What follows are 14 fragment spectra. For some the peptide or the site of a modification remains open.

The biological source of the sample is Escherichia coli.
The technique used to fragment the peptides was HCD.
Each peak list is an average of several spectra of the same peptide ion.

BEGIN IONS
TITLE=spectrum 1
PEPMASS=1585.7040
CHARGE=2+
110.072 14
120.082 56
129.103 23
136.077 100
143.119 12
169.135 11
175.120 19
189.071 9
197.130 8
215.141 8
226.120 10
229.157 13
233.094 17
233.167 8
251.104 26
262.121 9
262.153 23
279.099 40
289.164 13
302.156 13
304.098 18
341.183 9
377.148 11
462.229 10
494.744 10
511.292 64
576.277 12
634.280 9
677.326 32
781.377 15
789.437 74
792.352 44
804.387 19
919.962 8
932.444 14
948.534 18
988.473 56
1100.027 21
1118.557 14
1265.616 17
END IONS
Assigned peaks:
* 175.12 = y1
* 262.15 = y2
* 462.23 = y4
* 576.28 = y5
* 677.33 = y6
* 792.35 = y7
* 988.47 = y9
* 1100.03 = y20²⁺
* 279.10 = b2
* 251.10 = a2
* 169.14 = int. PV-CO
* 197.13 = int. PV
* 262.12 = int. FN
* 377.15 = int. FND
* 110.07 = imm. H
* 120.08 = imm. F
* 136.08 = imm. Y
Likeliest peptide: YDM[Oxidation]GLFNDPYSHLGPKESDPVDTNAESR
Est. probability: 0.90
Cleavages seen: 9 of 27

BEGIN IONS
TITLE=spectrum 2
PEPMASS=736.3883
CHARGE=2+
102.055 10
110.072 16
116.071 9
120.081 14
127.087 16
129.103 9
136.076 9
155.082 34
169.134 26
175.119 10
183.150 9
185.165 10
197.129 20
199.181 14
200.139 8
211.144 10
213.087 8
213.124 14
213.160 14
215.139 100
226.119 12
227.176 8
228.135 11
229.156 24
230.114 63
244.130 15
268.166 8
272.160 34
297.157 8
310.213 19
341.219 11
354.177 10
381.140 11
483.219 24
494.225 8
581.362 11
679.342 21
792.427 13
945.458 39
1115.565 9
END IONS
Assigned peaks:
* 175.12 = y1
* 945.46 = y7
* 1115.57 = y9
* 268.17 = b3-H2O
* 102.06 = imm. E
Likeliest peptide: VSVAGLPEWAWTR
Est. probability: 0.90
Cleavages seen: 3 of 12

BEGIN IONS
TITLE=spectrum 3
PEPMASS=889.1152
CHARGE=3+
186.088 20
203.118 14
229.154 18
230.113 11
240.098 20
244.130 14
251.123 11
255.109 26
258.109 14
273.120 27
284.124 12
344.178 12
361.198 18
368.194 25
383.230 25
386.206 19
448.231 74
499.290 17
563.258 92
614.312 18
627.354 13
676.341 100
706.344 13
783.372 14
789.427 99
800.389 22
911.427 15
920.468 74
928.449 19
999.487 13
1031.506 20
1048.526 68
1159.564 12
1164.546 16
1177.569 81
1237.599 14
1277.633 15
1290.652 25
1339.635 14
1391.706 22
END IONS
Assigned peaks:
* 706.34 = y6
* 1164.55 = y10
* 1277.63 = y11
* 911.43 = y17²⁺
* 251.12 = y4-NH3²⁺
Likeliest peptide: AMLQDIATLTGGTV[Oxidation]ISEEIGMELEK
Est. probability: 0.60

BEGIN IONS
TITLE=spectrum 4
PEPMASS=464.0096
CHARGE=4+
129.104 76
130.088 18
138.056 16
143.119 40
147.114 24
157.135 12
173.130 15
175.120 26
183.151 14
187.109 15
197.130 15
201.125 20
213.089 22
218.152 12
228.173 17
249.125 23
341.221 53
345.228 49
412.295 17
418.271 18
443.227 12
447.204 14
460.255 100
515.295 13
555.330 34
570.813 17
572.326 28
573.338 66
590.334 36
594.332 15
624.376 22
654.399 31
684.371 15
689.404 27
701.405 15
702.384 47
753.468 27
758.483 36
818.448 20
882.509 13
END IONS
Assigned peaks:
* 147.11 = y1
* 218.15 = y2
* 418.27 = y4
* 555.33 = y5
* 654.40 = y6
* 753.47 = y7
* 882.51 = y8
* 515.30 = y9²⁺
* 228.17 = b2
* 412.30 = b4
* 624.38 = b6
* 818.45 = b15²⁺
* 129.10 = y1-H2O
* 130.09 = y1-NH3
* 201.13 = y2-NH3
* 570.81 = y10-H2O²⁺
Likeliest peptide: VKALPDAQ[Deamidated]FEVVHSLAK
Est. probability: 0.99
Cleavages seen: 11 of 16

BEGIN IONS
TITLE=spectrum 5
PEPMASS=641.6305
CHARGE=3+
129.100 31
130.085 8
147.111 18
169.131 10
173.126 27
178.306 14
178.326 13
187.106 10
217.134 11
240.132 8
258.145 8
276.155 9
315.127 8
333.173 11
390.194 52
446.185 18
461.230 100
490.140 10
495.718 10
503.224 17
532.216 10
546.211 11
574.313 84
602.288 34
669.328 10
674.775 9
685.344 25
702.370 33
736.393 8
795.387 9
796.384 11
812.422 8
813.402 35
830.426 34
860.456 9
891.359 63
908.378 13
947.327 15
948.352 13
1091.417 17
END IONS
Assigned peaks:
* 147.11 = y1
* 276.16 = y2
* 333.17 = y3
* 390.19 = y4
* 461.23 = y5
* 574.31 = y6
* 702.37 = y7
* 830.43 = y8
* 503.22 = b4
* 602.29 = b5
* 891.36 = b8
* 446.19 = b8²⁺
* 495.72 = b9²⁺
* 129.10 = y1-H2O
* 130.09 = y1-NH3
* 258.15 = y2-H2O
* 685.34 = y7-NH3
* 812.42 = y8-H2O
* 813.40 = y8-NH3
* 240.13 = b2-NH3
* 315.13 = int. AGGE
Likeliest peptide: KQMDVCADVCQQIAGGEK
Est. probability: 0.99
Cleavages seen: 12 of 17

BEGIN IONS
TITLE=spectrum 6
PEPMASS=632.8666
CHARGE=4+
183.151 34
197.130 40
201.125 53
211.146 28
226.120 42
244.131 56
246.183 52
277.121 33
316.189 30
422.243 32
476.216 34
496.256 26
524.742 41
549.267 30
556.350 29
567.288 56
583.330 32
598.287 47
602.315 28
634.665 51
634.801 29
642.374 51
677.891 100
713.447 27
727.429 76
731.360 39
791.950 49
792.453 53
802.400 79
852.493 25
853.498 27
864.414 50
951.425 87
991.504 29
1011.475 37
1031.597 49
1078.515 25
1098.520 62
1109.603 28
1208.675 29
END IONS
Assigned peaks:
* 1031.60 = y9
* 197.13 = b2-H2O
Likeliest peptide: TLGEQKKNATIITVSSYIAHLLK
Est. probability: 0.60

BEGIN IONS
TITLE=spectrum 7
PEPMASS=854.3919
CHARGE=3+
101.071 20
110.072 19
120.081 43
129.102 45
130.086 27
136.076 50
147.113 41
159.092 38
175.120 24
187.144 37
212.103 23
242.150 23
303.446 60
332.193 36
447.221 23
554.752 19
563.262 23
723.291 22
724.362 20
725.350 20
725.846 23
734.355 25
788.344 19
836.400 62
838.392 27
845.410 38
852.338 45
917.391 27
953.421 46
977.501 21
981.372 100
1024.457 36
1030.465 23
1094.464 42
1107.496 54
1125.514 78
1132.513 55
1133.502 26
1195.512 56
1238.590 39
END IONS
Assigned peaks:
* 147.11 = y1
* 332.19 = y3
* 447.22 = y4
* 723.29 = y6
* 852.34 = y7
* 981.37 = y8
* 1094.46 = y9
* 1195.51 = y10
* 724.36 = b5
* 838.39 = b6
* 953.42 = b7
* 1024.46 = b8
* 1125.51 = b9
* 563.26 = b9²⁺
* 1238.59 = b10
* 734.36 = b12²⁺
* 129.10 = y1-H2O
* 130.09 = y1-NH3
* 788.34 = y7-CH4SO
* 917.39 = y8-CH4SO
* 1030.47 = y9-CH4SO
* 1107.50 = b9-H2O
* 554.75 = b9-NH3²⁺
* 725.35 = b12-H2O²⁺
* 725.85 = b12-NH3²⁺
* 242.15 = int. LQ
* 101.07 = imm. Q
* 120.08 = imm. F
* 136.08 = imm. Y
* 159.09 = imm. W
Likeliest peptide: YRWAFNDATLQTIEEM[Oxidation]EDGQK
Est. probability: 0.99
Cleavages seen: 14 of 20

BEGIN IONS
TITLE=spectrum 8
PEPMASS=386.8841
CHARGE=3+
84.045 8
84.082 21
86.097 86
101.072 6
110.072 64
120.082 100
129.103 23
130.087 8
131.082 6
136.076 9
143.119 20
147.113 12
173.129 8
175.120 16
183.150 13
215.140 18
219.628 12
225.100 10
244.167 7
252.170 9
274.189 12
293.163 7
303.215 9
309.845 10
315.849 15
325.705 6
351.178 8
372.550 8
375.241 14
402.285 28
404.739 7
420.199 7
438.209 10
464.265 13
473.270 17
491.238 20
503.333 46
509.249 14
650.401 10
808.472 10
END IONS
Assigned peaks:
* 147.11 = y1
* 303.22 = y2
* 402.29 = y3
* 503.33 = y4
* 252.17 = y4²⁺
* 650.40 = y5
* 325.71 = y5²⁺
* 808.47 = y7
* 404.74 = y7²⁺
* 473.27 = y8²⁺
* 315.85 = y8³⁺
* 351.18 = b3
* 438.21 = b4
* 509.25 = b5
* 129.10 = y1-H2O
* 130.09 = y1-NH3
* 464.27 = y8-H2O²⁺
* 420.20 = b4-H2O
* 491.24 = b5-H2O
* 225.10 = int. HS
* 84.08 = imm. K-NH3
* 86.10 = imm. L/I
* 110.07 = imm. H
* 120.08 = imm. F
Likeliest peptide: [Carbamyl]-GLHSAFTVRK
Est. probability: 0.99
Cleavages seen: 8 of 9

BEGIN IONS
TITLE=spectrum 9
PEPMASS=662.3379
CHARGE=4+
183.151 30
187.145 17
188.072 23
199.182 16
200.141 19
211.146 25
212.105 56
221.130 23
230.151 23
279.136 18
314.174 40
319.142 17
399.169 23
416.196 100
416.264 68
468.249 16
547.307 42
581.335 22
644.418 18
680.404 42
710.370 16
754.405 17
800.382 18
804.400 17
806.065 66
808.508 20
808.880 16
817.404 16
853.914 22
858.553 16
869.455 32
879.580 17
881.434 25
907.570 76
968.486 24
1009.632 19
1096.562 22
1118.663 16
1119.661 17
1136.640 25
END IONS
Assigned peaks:
* 644.42 = y5
* 858.55 = y7
* 1136.64 = y9
* 754.41 = y12²⁺
* 869.46 = y14²⁺
* 1118.66 = y9-H2O
* 1119.66 = y9-H2O 13C
Likeliest peptide: [Succinyl]-FSLGRFTTEEEIDYTIELVRK
Est. probability: 0.90
Cleavages seen: 5 of 20

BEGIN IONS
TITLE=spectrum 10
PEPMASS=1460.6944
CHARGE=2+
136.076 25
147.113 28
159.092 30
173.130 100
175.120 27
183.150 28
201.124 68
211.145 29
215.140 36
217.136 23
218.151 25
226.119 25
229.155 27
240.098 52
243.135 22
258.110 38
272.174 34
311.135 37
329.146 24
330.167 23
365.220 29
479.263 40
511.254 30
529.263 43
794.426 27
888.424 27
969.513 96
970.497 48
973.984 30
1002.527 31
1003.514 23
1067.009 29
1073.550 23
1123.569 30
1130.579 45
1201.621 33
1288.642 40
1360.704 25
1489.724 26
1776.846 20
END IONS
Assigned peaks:
* 147.11 = y1
* 218.15 = y2
* 365.22 = y3
* 479.26 = y4
* 794.43 = y7
* 1002.53 = y9
* 1073.55 = y10
* 1130.58 = y11
* 1201.62 = y12
* 1288.64 = y13
* 888.42 = y18²⁺
* 201.12 = b2
* 330.17 = b3
* 529.26 = b5
* 511.25 = b5-H2O
* 173.13 = a2
* 215.14 = int. IE-CO
* 240.10 = int. EQ-H2O
* 243.14 = int. IE
* 258.11 = int. EQ
* 311.14 = int. EQA-H2O
* 329.15 = int. EQA
* 1003.51 = y9 13C
Likeliest peptide: SIEQAM[Oxidation]LDAGLSAEEASAGAHAAMINFAK
Est. probability: 0.99
Cleavages seen: 14 of 28

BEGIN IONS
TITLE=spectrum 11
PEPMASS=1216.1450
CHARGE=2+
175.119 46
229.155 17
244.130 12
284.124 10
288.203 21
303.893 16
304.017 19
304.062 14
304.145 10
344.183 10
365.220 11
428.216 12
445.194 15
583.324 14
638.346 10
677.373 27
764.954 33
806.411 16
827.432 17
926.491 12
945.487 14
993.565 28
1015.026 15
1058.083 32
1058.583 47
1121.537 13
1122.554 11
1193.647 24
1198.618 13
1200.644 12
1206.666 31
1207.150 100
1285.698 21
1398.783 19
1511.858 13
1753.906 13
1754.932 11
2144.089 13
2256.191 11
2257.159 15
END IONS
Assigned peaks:
* 175.12 = y1
* 288.20 = y2
* 677.37 = y5
* 806.41 = y6
* 764.95 = y12²⁺
* 1058.58 = y17²⁺
* 445.19 = b4
* 1754.93 = b15
* 2144.09 = b18
* 2257.16 = b19
* 945.49 = y7-NH3
* 1285.70 = y10-NH3
* 1398.78 = y11-NH3
* 1511.86 = y12-NH3
* 1207.15 = precursor-H2O²⁺
* 344.18 = int. TEL
Likeliest peptide: SVEELN[Deamidated]TELLNLLREQFNLR
Est. probability: 0.90
Cleavages seen: 7 of 19

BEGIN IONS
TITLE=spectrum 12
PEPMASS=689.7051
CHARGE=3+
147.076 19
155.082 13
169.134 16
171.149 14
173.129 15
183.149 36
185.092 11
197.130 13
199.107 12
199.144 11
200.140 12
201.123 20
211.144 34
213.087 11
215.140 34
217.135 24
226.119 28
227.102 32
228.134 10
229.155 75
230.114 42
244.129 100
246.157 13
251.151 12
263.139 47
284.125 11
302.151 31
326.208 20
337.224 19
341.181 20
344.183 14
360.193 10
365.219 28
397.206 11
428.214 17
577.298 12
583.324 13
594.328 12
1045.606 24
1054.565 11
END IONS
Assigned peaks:
* 1045.61 = y9
* 199.14 = b2
* 171.15 = a2
Likeliest peptide: VVTIGGGSSYTPELLEGFIK
Est. probability: 0.60

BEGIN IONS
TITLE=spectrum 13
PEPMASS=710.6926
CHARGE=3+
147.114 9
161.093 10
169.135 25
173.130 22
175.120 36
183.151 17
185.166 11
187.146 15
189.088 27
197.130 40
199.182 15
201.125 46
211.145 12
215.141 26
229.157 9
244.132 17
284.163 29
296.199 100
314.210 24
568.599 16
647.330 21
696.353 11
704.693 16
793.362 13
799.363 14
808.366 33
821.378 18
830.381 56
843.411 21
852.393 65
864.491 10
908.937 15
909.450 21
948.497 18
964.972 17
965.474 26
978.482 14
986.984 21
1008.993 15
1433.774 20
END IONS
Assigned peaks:
* 175.12 = y1
* 647.33 = y5
* 948.50 = y8
* 852.39 = y14²⁺
* 908.94 = y15²⁺
* 965.47 = y16²⁺
* 1008.99 = y17²⁺
* 201.13 = b2
* 314.21 = b3
* 296.20 = b3-H2O
* 173.13 = a2
* 704.69 = precursor-H2O³⁺
* 161.09 = int. ST-CO
* 183.15 = int. IP-CO
* 187.15 = int. TL-CO
* 189.09 = int. ST
* 197.13 = int. TL-H2O
* 211.15 = int. IP
* 215.14 = int. TL
* 909.45 = y15²⁺ 13C
Likeliest peptide: LSIIPEYTLNSTLSWQAR, carrying a potassium ion in place of a proton (+37.956 Da) at an undetermined site
Est. probability: 0.90

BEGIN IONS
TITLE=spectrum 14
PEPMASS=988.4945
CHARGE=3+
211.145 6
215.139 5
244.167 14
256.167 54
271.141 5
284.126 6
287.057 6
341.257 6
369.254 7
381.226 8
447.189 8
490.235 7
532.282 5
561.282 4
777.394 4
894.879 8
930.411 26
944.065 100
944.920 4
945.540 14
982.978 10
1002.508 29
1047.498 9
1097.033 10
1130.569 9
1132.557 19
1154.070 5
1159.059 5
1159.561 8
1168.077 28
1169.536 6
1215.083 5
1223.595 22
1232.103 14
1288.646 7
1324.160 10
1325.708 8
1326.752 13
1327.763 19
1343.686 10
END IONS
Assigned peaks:
* 244.17 = y2
* 381.23 = y3
* 256.17 = b3
* 369.25 = b4
* 1154.07 = y19-H2O²⁺
* 982.98 = b18-NH3²⁺
* 341.26 = a4
Likeliest peptide: ALALQAAVEGC[Carbamidomethyl]VNHM[Oxidation]WTISC[Carbamidomethyl]LQLHPK
Est. probability: 0.55
Close rivals: ALALQAAVEGC[Carbamidomethyl]VNHMW[Oxidation]TISC[Carbamidomethyl]LQLHPK, 0.05
Same sequence; the site is what is uncertain.